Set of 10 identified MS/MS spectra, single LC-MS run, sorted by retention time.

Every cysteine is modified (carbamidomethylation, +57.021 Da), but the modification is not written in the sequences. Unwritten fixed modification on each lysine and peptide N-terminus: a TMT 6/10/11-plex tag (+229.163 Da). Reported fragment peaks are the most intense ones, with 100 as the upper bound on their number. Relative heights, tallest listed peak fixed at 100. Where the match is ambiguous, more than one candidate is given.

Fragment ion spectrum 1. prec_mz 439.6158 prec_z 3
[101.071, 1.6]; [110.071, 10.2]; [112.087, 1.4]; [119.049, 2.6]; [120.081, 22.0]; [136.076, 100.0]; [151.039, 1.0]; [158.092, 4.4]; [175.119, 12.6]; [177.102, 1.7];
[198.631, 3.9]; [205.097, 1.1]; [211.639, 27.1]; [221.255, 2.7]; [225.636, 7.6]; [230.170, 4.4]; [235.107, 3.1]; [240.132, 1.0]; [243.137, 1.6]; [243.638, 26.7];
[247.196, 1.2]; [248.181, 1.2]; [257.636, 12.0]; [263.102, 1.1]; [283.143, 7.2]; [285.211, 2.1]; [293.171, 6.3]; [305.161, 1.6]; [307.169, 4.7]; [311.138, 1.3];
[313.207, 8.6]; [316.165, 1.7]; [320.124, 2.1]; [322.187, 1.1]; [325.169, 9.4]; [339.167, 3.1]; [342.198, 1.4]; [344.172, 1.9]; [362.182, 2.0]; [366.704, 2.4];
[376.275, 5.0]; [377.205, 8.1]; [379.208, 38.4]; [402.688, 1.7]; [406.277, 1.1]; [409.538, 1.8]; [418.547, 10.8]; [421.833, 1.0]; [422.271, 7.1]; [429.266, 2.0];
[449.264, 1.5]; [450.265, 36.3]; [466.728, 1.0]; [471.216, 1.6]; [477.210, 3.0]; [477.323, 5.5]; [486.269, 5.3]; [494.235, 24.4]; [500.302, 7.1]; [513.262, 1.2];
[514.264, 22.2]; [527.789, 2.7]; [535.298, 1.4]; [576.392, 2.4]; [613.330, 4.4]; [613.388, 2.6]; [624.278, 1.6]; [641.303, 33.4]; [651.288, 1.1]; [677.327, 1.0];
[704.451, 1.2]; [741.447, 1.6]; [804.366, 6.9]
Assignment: AQALQVTK
Confidence: 0.90
Not ruled out: none
Peak assignments:
- Imm-Q, 101.071
- whole tag, 230.170
- y(1), 376.275
- b(2), 429.266
- y(2), 477.323
- b(3), 500.302
- y(3), 576.392
- b(4), 613.388
- y(4), 704.451
- b(5), 741.447

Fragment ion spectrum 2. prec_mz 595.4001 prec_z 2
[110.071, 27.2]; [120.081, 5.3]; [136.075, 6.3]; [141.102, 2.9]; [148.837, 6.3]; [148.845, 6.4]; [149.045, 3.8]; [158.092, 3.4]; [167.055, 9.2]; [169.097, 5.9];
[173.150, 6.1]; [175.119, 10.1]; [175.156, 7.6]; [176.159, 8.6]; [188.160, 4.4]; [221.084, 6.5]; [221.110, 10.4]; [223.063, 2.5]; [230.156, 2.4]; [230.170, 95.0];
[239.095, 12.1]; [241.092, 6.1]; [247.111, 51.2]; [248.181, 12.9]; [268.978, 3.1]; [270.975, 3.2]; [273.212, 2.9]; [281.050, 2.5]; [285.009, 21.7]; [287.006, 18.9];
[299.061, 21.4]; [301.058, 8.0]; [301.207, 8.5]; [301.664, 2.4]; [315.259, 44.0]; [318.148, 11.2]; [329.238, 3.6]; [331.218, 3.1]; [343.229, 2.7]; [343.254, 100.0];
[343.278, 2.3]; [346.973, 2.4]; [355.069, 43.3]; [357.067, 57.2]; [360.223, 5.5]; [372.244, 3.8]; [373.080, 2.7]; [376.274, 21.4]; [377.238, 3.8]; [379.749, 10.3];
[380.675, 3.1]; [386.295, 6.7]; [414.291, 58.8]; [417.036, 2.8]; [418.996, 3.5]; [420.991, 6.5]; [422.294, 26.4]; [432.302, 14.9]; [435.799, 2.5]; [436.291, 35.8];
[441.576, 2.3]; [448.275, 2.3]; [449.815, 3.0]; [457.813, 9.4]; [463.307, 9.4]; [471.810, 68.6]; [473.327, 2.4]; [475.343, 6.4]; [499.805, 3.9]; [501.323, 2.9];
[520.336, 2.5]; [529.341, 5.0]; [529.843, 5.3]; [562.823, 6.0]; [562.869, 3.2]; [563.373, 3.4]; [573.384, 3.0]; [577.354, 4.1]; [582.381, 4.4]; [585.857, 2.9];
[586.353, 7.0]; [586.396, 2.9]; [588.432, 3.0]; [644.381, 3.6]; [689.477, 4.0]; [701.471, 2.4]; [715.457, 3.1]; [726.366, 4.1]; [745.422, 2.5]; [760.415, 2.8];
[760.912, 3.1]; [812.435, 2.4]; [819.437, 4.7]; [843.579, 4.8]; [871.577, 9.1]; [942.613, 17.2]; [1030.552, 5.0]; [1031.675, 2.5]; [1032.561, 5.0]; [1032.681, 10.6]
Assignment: AISTLVK
Confidence: 0.99
Not ruled out: none
Peak assignments:
- whole tag, 230.170
- a(1), 273.212
- b(1), 301.207
- y(1), 376.274
- y(5)-H2O²⁺, 379.749
- a(2), 386.295
- b(2), 414.291
- y(6)-H2O²⁺, 436.291
- a(3), 473.327
- y(2), 475.343
- b(3), 501.323
- prec-H2O²⁺, 586.396
- y(3), 588.432
- y(4), 689.477
- b(5), 715.457
- y(6)-H2O, 871.577

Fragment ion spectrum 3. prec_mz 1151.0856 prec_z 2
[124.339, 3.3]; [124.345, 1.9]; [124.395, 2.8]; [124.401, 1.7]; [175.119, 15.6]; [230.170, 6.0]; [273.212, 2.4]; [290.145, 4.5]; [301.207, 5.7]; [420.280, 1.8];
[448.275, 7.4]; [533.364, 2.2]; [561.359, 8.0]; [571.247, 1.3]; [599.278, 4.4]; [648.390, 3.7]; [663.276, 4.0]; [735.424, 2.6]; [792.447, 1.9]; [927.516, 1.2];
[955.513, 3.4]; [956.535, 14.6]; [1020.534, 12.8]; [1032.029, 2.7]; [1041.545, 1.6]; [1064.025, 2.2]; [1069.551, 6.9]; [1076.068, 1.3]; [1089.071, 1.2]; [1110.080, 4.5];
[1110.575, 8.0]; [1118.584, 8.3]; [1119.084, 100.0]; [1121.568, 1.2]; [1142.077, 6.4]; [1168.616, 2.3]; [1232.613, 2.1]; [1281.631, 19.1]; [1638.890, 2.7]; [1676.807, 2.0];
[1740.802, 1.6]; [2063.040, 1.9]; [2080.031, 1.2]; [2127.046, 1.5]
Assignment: AFISSGYNPDKPM(ox)EDR
Confidence: 0.99
Not ruled out: none
Peak assignments:
- y(1), 175.119
- whole tag, 230.170
- a(1), 273.212
- y(2), 290.145
- b(1), 301.207
- a(2), 420.280
- b(2), 448.275
- a(3), 533.364
- b(3), 561.359
- y(5)-CH4SO, 599.278
- b(4), 648.390
- y(5), 663.276
- b(5), 735.424
- b(6), 792.447
- a(7), 927.516
- b(7), 955.513
- y(6)-CH4SO, 956.535
- y(6), 1020.534
- b(15)²⁺, 1064.025
- b(8), 1069.551
- prec-CH4SO²⁺, 1119.084
- prec-H2O²⁺, 1142.077
- y(8)-CH4SO, 1168.616
- y(8), 1232.613
- b(10), 1281.631
- b(11), 1638.890
- y(13)-CH4SO, 1676.807
- y(13), 1740.802
- b(15)-CH4SO, 2063.040
- b(15), 2127.046

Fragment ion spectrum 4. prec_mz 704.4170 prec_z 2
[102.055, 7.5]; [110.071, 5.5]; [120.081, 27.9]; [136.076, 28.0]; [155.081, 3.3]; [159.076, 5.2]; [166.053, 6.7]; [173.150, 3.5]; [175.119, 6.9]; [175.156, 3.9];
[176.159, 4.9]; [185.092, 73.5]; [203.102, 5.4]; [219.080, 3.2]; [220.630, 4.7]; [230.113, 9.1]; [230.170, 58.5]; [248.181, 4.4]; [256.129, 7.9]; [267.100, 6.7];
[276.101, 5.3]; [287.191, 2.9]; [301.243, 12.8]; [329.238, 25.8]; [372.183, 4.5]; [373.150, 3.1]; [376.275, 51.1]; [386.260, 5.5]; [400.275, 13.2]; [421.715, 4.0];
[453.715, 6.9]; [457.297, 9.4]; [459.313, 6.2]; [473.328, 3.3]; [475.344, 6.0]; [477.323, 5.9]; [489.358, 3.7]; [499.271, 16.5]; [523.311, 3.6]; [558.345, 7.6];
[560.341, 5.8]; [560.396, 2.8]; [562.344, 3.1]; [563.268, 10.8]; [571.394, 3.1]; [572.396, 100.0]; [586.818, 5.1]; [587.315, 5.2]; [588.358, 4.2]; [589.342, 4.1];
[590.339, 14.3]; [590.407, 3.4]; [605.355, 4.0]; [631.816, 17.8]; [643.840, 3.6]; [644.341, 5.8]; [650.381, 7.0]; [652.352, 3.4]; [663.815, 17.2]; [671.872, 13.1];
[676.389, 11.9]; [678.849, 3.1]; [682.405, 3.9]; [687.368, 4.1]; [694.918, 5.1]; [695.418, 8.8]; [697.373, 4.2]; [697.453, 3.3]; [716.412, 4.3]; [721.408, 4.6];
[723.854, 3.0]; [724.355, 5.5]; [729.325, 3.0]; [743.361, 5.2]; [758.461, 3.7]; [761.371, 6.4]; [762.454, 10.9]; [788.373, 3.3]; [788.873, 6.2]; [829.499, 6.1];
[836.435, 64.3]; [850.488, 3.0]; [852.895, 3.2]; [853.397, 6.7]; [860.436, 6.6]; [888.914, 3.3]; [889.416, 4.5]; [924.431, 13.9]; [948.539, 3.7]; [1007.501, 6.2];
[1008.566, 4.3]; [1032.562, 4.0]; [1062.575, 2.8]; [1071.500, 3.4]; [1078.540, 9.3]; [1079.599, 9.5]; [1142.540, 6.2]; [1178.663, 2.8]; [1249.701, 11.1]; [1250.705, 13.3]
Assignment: VAGTYDPVK
Confidence: 0.99
Not ruled out: none
Peak assignments:
- Imm-Y, 136.076
- int(AGT), 230.113
- whole tag, 230.170
- a(1), 301.243
- b(1), 329.238
- y(1), 376.275
- b(2), 400.275
- b(3), 457.297
- y(2), 475.344
- b(4), 558.345
- y(3), 572.396
- b(5), 721.408
- b(6), 836.435
- y(5), 850.488
- b(8), 1032.562
- y(8)-NH3, 1062.575
- y(8), 1079.599

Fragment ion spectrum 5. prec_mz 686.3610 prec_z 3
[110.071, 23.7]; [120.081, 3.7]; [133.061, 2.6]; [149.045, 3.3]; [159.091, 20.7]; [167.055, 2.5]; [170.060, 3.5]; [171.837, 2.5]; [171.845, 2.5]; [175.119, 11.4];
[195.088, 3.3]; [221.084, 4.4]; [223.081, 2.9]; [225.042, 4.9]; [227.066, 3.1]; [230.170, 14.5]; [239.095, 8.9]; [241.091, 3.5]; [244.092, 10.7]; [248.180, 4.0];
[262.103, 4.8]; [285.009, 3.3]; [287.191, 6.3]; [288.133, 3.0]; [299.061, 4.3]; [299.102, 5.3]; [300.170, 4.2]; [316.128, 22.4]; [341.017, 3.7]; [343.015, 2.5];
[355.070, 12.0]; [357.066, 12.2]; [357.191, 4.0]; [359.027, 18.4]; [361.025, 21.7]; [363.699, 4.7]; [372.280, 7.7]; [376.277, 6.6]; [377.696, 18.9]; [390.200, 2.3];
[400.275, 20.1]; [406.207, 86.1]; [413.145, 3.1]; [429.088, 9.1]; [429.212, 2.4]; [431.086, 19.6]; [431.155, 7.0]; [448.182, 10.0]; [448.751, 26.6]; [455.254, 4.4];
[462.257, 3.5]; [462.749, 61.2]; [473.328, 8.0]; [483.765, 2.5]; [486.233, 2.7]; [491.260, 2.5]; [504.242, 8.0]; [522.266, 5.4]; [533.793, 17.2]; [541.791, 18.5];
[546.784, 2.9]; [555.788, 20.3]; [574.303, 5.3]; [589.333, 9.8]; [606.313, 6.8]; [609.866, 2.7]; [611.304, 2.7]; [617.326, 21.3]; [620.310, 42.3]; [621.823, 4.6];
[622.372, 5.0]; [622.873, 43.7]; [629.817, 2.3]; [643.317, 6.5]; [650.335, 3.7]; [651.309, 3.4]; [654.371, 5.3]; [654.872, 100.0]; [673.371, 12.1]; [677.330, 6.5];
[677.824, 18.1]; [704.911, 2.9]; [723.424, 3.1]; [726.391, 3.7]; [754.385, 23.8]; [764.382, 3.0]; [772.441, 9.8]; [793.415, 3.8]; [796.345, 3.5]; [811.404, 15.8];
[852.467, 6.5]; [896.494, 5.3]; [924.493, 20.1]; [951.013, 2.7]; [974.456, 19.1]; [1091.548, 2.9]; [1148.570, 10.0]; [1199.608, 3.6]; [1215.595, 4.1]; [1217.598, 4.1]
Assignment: SEGAVVHGGGSDLITCLR
Confidence: 0.90
Not ruled out: none
Peak assignments:
- Imm-H, 110.071
- y(1), 175.119
- whole tag, 230.170
- b(7)²⁺, 455.254
- b(8)²⁺, 483.765
- b(4), 574.303
- y(12)²⁺, 643.317
- b(5), 673.371
- b(6), 772.441
- y(10), 1091.548
- y(11), 1148.570

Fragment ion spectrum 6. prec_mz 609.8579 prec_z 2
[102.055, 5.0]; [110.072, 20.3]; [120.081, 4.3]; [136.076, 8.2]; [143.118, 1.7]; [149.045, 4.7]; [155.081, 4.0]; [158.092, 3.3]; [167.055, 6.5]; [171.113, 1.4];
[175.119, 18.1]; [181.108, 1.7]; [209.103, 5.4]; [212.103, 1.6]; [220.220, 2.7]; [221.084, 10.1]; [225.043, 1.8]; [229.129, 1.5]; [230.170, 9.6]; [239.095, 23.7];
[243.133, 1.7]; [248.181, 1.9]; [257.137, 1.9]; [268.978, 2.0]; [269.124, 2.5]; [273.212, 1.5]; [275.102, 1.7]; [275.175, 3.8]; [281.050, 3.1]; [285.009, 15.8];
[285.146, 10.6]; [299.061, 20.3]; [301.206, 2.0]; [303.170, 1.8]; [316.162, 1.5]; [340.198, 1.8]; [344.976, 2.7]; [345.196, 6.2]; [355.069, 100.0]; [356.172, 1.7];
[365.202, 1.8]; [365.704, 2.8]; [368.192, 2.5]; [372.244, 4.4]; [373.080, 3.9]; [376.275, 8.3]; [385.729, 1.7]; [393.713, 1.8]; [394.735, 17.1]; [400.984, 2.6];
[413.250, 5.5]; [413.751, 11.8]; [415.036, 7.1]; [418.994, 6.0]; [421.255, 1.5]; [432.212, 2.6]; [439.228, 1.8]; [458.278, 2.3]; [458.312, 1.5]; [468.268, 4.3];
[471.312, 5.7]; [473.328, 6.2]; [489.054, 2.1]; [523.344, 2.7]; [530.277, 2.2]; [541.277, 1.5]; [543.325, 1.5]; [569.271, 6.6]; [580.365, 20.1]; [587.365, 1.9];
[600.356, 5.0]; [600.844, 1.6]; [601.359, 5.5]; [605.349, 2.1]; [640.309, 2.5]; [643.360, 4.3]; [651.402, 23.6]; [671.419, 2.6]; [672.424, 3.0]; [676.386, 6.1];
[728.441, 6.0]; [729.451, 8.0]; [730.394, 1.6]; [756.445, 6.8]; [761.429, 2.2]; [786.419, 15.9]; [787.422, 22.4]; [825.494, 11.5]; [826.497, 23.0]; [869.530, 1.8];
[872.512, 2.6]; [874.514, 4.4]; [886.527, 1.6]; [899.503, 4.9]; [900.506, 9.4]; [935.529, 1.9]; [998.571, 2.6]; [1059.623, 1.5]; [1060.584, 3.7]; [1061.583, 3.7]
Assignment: DIFAPLSAR
Confidence: 0.90
Not ruled out: none
Peak assignments:
- Imm-F, 120.081
- y(1)-NH3, 158.092
- y(1), 175.119
- y(2)-NH3, 229.129
- whole tag, 230.170
- y(3)-NH3, 316.162
- b(1), 345.196
- b(2), 458.278
- y(5), 543.325
- prec-H2O²⁺, 600.844
- b(3), 605.349
- b(4), 676.386
- y(7), 761.429
- y(8), 874.514
- b(6), 886.527

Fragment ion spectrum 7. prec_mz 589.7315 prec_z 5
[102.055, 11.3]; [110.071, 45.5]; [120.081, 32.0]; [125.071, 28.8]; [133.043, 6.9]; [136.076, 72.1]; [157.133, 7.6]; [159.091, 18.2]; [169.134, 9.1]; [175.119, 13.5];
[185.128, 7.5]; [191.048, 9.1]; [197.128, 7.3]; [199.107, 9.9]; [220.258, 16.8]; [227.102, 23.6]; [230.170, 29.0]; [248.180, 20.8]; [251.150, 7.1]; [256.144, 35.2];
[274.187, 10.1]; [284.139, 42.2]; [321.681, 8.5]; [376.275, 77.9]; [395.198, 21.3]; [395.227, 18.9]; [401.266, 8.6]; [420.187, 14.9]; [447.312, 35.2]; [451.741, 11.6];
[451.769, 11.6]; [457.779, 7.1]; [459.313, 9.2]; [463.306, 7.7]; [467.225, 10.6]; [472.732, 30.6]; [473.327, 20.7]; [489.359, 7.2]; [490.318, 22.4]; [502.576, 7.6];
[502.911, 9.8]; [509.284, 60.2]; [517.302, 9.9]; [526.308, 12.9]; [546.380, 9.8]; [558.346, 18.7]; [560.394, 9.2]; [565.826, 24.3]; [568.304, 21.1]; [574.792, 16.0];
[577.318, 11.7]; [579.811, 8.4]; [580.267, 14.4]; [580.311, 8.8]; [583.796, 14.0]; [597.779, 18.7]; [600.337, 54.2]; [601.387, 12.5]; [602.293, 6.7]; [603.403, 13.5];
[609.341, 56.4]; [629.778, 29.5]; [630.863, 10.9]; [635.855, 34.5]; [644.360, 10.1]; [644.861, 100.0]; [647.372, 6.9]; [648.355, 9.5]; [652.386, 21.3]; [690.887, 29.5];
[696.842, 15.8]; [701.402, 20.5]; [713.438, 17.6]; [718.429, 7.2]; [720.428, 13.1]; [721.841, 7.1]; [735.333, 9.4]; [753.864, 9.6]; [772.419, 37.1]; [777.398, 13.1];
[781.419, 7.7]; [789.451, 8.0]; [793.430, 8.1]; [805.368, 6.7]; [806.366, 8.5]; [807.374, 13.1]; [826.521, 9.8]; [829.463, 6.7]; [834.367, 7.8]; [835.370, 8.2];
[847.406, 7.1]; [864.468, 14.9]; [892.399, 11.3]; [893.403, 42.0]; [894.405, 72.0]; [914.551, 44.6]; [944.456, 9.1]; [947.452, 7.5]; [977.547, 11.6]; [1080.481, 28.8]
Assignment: KAEDDLSAIYSEIHPVDLNK
Confidence: 0.99
Not ruled out: none
Peak assignments:
- Imm-E, 102.055
- Imm-H, 110.071
- Imm-Y, 136.076
- whole tag, 230.170
- y(1), 376.275
- b(4)²⁺, 451.769
- y(6)²⁺, 457.779
- int(SEIH), 467.225
- y(2), 490.318
- b(5)²⁺, 509.284
- y(7)-H2O²⁺, 517.302
- y(7)²⁺, 526.308
- b(6)²⁺, 565.826
- b(7)-H2O²⁺, 600.337
- y(3), 603.403
- b(7)²⁺, 609.341
- b(8)-H2O²⁺, 635.855
- b(8)²⁺, 644.861
- y(9)²⁺, 647.372
- y(10)²⁺, 690.887
- b(9)²⁺, 701.402
- y(4), 718.429
- y(11)²⁺, 772.419
- b(17)³⁺, 781.419
- y(6), 914.551

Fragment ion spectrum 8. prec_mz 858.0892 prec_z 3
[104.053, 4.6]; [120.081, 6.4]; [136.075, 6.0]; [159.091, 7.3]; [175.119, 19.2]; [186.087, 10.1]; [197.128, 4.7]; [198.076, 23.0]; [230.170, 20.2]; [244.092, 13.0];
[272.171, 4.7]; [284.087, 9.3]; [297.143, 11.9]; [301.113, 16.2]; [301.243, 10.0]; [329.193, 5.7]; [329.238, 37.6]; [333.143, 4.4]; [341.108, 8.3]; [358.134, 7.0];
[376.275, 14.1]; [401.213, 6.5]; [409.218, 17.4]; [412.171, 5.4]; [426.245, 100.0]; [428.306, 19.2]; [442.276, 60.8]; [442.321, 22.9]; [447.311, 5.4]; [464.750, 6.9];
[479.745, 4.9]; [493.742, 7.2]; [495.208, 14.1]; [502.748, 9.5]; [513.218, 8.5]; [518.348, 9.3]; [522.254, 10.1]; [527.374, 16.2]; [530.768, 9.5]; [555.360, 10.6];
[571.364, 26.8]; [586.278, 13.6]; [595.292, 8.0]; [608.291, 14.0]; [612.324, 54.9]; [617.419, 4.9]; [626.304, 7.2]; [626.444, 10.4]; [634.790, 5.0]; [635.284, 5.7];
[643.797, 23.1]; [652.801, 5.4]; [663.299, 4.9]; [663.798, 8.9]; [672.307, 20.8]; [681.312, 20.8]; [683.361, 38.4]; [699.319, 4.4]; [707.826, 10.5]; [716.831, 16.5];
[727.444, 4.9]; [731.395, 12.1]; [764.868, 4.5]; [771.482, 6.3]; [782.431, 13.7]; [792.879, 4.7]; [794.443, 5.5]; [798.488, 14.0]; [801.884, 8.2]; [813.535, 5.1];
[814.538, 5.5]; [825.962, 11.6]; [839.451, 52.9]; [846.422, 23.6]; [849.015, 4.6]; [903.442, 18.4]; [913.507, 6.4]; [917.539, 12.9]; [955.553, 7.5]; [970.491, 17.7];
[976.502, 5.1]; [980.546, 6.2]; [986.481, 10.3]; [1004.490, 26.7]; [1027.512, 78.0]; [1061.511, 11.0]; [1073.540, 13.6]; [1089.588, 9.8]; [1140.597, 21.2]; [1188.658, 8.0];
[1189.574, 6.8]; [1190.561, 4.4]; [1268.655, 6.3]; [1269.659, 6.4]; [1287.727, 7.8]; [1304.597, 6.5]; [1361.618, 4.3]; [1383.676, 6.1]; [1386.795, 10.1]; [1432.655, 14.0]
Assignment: VIECDGTGQDGALGMGVAWPGPR
Confidence: 0.99
Not ruled out: none
Peak assignments:
- Imm-M, 104.053
- Imm-W, 159.091
- y(1), 175.119
- int(GQ), 186.087
- whole tag, 230.170
- int(QD), 244.092
- y(2), 272.171
- int(GQD), 301.113
- a(1), 301.243
- y(3), 329.193
- b(1), 329.238
- int(GQDG), 358.134
- y(4)-NH3, 409.218
- y(4), 426.245
- b(2), 442.321
- b(3), 571.364
- y(5)-NH3, 595.292
- y(5), 612.324
- y(6), 683.361
- b(4), 731.395
- y(7), 782.431
- y(8), 839.451
- b(5), 846.422
- b(6), 903.442
- y(9), 970.491
- a(7), 976.502
- b(7)-H2O, 986.481
- b(7), 1004.490
- y(10), 1027.512
- b(8), 1061.511
- y(11), 1140.597
- b(9), 1189.574
- y(13), 1268.655
- y(13)+i, 1269.659
- b(10), 1304.597
- b(11), 1361.618
- y(14), 1383.676
- b(12), 1432.655

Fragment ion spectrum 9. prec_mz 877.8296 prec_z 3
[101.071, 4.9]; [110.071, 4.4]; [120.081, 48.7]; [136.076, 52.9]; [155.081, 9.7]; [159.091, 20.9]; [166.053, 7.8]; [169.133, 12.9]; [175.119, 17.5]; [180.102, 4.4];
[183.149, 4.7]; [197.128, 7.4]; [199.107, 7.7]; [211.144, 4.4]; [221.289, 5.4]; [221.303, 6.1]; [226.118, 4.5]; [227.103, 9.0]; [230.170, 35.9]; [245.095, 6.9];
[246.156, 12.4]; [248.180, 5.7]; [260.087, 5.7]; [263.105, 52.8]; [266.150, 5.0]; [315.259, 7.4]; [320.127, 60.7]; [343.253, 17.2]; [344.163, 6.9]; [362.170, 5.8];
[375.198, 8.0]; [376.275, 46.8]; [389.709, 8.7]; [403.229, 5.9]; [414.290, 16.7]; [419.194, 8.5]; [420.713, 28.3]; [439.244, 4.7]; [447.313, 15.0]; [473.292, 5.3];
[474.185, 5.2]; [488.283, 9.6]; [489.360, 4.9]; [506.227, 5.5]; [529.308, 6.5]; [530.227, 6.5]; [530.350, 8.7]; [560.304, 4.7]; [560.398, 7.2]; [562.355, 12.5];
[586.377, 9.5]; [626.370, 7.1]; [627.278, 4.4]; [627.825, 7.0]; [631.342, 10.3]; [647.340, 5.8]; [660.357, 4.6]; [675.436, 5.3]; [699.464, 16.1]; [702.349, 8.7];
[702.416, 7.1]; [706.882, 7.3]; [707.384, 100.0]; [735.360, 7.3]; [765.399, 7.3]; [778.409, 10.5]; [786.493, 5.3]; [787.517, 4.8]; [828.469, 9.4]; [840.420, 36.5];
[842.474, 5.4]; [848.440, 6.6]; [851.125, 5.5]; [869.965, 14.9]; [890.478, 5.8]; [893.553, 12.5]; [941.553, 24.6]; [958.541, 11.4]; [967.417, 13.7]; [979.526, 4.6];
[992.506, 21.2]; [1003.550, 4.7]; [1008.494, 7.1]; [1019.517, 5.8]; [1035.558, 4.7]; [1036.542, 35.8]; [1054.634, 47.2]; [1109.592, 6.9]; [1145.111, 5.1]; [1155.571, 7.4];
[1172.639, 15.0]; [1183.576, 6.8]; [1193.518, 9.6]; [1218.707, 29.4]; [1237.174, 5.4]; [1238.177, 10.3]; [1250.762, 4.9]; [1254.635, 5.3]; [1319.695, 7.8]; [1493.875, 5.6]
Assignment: IAPDEGKEDPLDFALWK
Confidence: 0.99
Not ruled out: none
Peak assignments:
- Imm-F, 120.081
- Imm-W, 159.091
- whole tag, 230.170
- a(1), 315.259
- b(1), 343.253
- y(1), 376.275
- b(2), 414.290
- y(2), 562.355
- b(4), 626.370
- y(3), 675.436
- b(9)²⁺, 707.384
- b(12)²⁺, 869.965
- y(13)²⁺, 1003.550
- b(15)²⁺, 1035.558
- y(15)²⁺, 1109.592
- y(16)²⁺, 1145.111
- y(8), 1218.707
Likely interfering peptide: MAQAFVDYVQSEEGM(ox)TLLEAR, 3+, precursor 878.43. Ions: y(1) 175.119, y(2) 246.156, y(3) 375.198, y(4) 488.283, b(3) 560.304, b(4) 631.342, y(6) 702.416, b(5) 778.409, b(7) 992.506, b(8) 1155.571, b(9) 1254.635

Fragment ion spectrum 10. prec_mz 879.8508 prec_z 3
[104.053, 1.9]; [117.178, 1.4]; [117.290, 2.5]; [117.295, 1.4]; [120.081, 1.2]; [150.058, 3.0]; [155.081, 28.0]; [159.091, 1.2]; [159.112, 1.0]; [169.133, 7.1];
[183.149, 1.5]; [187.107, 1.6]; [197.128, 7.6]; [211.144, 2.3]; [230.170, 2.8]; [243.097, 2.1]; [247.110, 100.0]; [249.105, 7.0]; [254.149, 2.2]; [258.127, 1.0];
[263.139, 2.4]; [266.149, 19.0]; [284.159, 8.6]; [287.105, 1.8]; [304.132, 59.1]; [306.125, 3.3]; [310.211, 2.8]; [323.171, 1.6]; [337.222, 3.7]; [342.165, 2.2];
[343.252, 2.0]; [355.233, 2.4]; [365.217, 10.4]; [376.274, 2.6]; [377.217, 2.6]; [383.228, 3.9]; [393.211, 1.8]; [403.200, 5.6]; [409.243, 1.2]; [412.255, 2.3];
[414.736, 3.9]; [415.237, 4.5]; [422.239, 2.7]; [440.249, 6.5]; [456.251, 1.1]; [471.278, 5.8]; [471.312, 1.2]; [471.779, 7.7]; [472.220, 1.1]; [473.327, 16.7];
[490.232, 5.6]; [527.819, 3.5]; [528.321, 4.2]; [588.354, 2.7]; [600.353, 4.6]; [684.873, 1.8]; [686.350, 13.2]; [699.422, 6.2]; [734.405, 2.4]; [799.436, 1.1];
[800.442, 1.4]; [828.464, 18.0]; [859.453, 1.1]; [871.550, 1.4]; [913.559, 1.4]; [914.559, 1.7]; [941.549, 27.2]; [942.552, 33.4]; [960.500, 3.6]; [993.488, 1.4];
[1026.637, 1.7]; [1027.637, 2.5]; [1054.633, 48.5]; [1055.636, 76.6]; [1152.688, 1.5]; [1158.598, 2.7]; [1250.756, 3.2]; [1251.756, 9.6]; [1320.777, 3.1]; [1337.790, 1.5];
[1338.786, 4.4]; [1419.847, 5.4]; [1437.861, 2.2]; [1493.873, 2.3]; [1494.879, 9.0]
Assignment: QIMQETPTPIVIVSGLLDPK
Confidence: 0.90
Not ruled out: none
Peak assignments:
- Imm-M, 104.053
- whole tag, 230.170
- y(1), 376.274
- y(7)-NH3²⁺, 471.278
- b(2), 471.312
- y(2), 473.327
- y(3), 588.354
- b(5), 859.453
- y(6), 871.550
- y(7)-NH3, 941.549
- b(6), 960.500
- b(8), 1158.598

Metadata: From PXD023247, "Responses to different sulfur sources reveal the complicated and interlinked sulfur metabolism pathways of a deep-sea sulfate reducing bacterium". Sample from Oceanidesulfovibrio marinus. Sample conditions: run type: fraction series; strain: CS1; material: cells. Proteins were subjected to digestion with trypsin. For these measurements the instrument was Q Exactive Plus and fragmentation was done by HCD.